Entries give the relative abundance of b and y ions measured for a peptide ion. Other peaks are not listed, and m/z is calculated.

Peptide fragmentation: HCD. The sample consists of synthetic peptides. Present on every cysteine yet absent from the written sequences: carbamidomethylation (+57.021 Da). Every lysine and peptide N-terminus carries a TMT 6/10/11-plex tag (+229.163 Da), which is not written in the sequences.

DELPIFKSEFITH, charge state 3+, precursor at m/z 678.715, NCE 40
BEGIN PEAKS
156.077/100 (y1)
257.124/34 (y2)
345.197/14 (b1)
370.208/2 (y3)
474.240/37 (b2)
587.324/50 (b3)
651.397/16 (b7(2+))
684.377/5 (b4)
694.913/11 (b8(2+))
759.434/69 (b9(2+))
797.461/13 (b5)
832.969/36 (b10(2+))
889.511/9 (b11(2+))
940.034/2 (b12(2+))
944.529/4 (b6)
END PEAKS

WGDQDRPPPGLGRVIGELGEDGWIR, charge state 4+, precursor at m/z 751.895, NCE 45
BEGIN PEAKS
175.119/79 (y1)
288.203/7 (y2)
416.250/18 (b1)
473.271/10 (b2)
474.282/5 (y3)
494.246/25 (b6(2+))
531.304/100 (y4)
542.772/2 (b7(2+))
554.628/2 (b13(3+))
588.298/63 (b3)
644.353/3 (b16(3+))
646.331/17 (y5)
668.336/17 (b10(2+))
687.367/5 (b17(3+))
716.357/12 (b4)
724.878/4 (b11(2+))
725.399/5 (y20(3+))
744.069/3 (b19(3+))
753.389/7 (b12(2+))
775.373/3 (y6)
806.428/5 (y22(3+))
825.426/7 (b21(3+))
831.383/33 (b5)
832.395/26 (y7)
844.433/3 (b22(3+))
844.770/4 (y23(3+))
863.965/3 (y16(2+))
912.492/13 (y17(2+))
945.479/21 (y8)
961.018/11 (y18(2+))
987.485/4 (b6)
1009.545/17 (y19(2+))
1030.547/5 (b17(2+))
1074.521/6 (y9)
1131.543/24 (y10)
1237.635/3 (b21(2+))
1244.627/13 (y11)
1266.651/3 (y23(2+))
1343.695/7 (y12)
END PEAKS

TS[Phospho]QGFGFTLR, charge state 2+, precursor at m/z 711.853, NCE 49
BEGIN PEAKS
175.119/100 (y1)
288.203/19 (y2)
331.218/26 (b1)
389.251/8 (y3)
536.319/3 (y4)
593.341/7 (y5)
683.296/6 (b4)
740.409/3 (y6)
797.430/7 (y7)
887.386/3 (b6)
925.489/3 (y8)
END PEAKS

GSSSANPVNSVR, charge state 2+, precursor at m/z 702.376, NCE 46
BEGIN PEAKS
175.119/49 (y1)
274.187/9 (y2)
287.192/13 (b1)
361.219/9 (y3)
374.224/10 (b2)
461.256/13 (b3)
475.262/7 (y4)
548.288/36 (b4)
574.331/2 (y5)
619.325/46 (b5)
671.383/16 (y6)
733.368/100 (b6)
785.426/4 (y7)
830.421/5 (b7)
856.464/4 (y8)
929.489/3 (b8)
943.496/3 (y9)
1030.528/2 (y10)
1043.532/2 (b9)
1117.560/2 (y11)
END PEAKS

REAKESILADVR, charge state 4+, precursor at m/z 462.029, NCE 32
BEGIN PEAKS
175.119/5 (y1)
274.187/56 (y2)
358.222/7 (b5(3+))
387.229/4 (y7(2+))
424.927/4 (b7(3+))
460.251/3 (y4)
462.622/6 (b8(3+))
486.301/5 (b9(3+))
524.643/100 (b10(3+))
557.666/1 (b11(3+))
573.336/4 (y5)
580.345/2 (b6(2+))
636.887/3 (b7(2+))
693.429/2 (b8(2+))
773.452/2 (y7)
786.461/2 (b10(2+))
END PEAKS

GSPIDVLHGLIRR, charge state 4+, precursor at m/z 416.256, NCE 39
BEGIN PEAKS
175.119/16 (y1)
287.192/6 (b1)
307.708/4 (y5(2+))
331.220/1 (y2)
374.224/100 (b2)
376.238/23 (y6(2+))
432.780/12 (y7(2+))
444.304/1 (y3)
482.314/13 (y8(2+))
539.828/18 (y9(2+))
557.388/1 (y4)
584.361/2 (b4)
596.370/2 (y10(2+))
614.410/5 (y5)
699.387/10 (b5)
751.469/2 (y6)
END PEAKS

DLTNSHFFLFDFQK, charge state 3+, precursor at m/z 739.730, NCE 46
BEGIN PEAKS
345.197/40 (b1)
376.276/35 (y1)
449.235/23 (b6(2+))
458.281/30 (b2)
504.334/17 (y2)
522.769/6 (b7(2+))
559.329/36 (b3)
651.403/20 (y3)
673.372/79 (b4)
760.404/100 (b5)
766.430/9 (y4)
897.463/5 (b6)
913.498/6 (y5)
1026.582/2 (y6)
1173.651/1 (y7)
END PEAKS

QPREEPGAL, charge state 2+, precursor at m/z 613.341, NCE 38
BEGIN PEAKS
132.102/13 (y1)
203.139/12 (y2)
260.160/3 (y3)
357.213/42 (y4)
358.229/60 (b1)
370.716/14 (b4(2+))
434.730/4 (y8(2+))
435.238/100 (b5(2+))
483.764/10 (b6(2+))
486.256/2 (y5)
512.275/28 (b7(2+))
547.793/36 (b8(2+))
611.383/2 (b3)
740.425/3 (b4)
771.400/2 (y7)
868.452/45 (y8)
869.468/27 (b5)
1023.542/4 (b7)
1094.579/4 (b8)
END PEAKS

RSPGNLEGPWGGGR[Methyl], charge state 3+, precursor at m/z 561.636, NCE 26
BEGIN PEAKS
189.135/37 (y1)
193.639/4 (b1(2+))
237.155/21 (b2(2+))
303.178/3 (y3)
314.192/3 (b4(2+))
322.169/41 (y6(2+))
350.680/30 (y7(2+))
360.199/23 (y4)
371.214/21 (b5(2+))
427.756/26 (b6(2+))
471.743/4 (y9(2+))
492.277/100 (b7(2+))
520.788/48 (b8(2+))
546.278/9 (y5)
569.314/6 (b9(2+))
643.331/18 (y6)
662.354/12 (b10(2+))
690.865/5 (b11(2+))
700.353/50 (y7)
719.375/4 (b12(2+))
747.886/23 (b13(2+))
829.395/14 (y8)
942.479/3 (y9)
983.547/5 (b7)
1040.569/4 (b8)
END PEAKS

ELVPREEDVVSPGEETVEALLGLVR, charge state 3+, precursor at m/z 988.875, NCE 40
BEGIN PEAKS
175.119/44 (y1)
359.213/31 (b1)
444.293/20 (y4)
472.297/31 (b2)
541.806/12 (b7(2+))
557.377/12 (y5)
571.365/64 (b3)
599.319/100 (b8(2+))
648.854/17 (b9(2+))
670.461/14 (y6)
698.388/14 (b10(2+))
741.498/37 (y7)
741.912/18 (y14(2+))
870.541/26 (y8)
883.462/14 (b14(2+))
969.609/18 (y9)
998.507/18 (b16(2+))
1070.657/25 (y10)
1112.563/12 (b18(2+))
1197.631/25 (b8)
1199.699/15 (y11)
1385.763/10 (y13)
1482.800/22 (b11)
1569.848/10 (y15)
END PEAKS

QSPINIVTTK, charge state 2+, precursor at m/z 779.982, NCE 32
BEGIN PEAKS
358.229/88 (b1)
376.276/40 (y1)
445.261/100 (b2)
477.323/37 (y2)
542.314/3 (b3)
557.855/4 (y8(2+))
578.371/76 (y3)
601.371/5 (y9(2+))
655.398/25 (b4)
677.440/62 (y4)
769.441/51 (b5)
790.524/21 (y5)
882.525/44 (b6)
904.567/37 (y6)
981.593/39 (b7)
1017.651/8 (y7)
1082.641/15 (b8)
1114.703/71 (y8)
1183.688/10 (b9)
1201.735/53 (y9)
END PEAKS

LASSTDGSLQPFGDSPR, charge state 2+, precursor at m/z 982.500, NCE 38
BEGIN PEAKS
175.119/24 (y1)
272.172/21 (y2)
343.254/56 (b1)
359.204/100 (y3)
414.291/33 (b2)
474.231/4 (y4)
501.323/20 (b3)
531.252/6 (y5)
588.355/12 (b4)
678.321/3 (y6)
689.403/7 (b5)
775.373/29 (y7)
804.430/41 (b6)
861.452/9 (b7)
903.432/6 (y8)
948.484/23 (b8)
1016.516/5 (y9)
1061.568/13 (b9)
1103.548/4 (y10)
1160.569/60 (y11)
1189.626/19 (b10)
1275.596/6 (y12)
1376.644/4 (y13)
1463.676/6 (y14)
1550.708/8 (y15)
1605.796/3 (b14)
1621.745/10 (y16)
END PEAKS

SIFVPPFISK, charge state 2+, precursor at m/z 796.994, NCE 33
BEGIN PEAKS
317.202/13 (b1)
376.276/10 (y1)
410.760/2 (y5(2+))
430.286/20 (b2)
459.287/19 (y6(2+))
463.308/13 (y2)
576.392/6 (y3)
577.355/59 (b3)
676.423/90 (b4)
723.460/4 (y4)
773.476/2 (b5)
820.513/13 (y5)
917.566/100 (y6)
1016.634/7 (y7)
1130.681/1 (b8)
1163.703/6 (y8)
1276.787/2 (y9)
END PEAKS

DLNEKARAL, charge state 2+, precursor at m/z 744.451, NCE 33
BEGIN PEAKS
345.197/20 (b1)
359.240/3 (y3)
394.271/3 (y5(2+))
430.277/7 (y4)
458.281/5 (b2)
458.793/2 (y6(2+))
515.814/6 (y7(2+))
572.356/100 (y8(2+))
643.385/28 (b7(2+))
678.904/13 (b8(2+))
701.367/11 (b4)
787.535/13 (y5)
1030.621/5 (y7)
1129.662/3 (b6)
1143.705/14 (y8)
END PEAKS